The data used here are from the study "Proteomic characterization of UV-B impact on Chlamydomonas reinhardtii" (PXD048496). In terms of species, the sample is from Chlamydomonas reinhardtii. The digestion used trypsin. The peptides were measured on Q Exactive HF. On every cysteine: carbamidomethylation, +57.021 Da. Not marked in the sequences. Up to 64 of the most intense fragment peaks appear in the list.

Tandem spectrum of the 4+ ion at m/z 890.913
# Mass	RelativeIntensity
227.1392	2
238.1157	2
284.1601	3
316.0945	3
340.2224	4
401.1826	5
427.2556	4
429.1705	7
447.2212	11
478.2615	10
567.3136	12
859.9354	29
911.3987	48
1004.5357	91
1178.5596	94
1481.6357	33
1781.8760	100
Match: [Formyl]-VVLSSAAQCPAAQATCGAPASPVCPAVYLDCQGR (0.40)
Observed mass: 3559.623 Da
Fragment matches: 911.3987 (y7), 1178.5596 (y10), 227.1392 (b2), 340.2224 (b3), 427.2556 (b4), 567.3136 (b6-H2O), 284.1601 (int. SPV)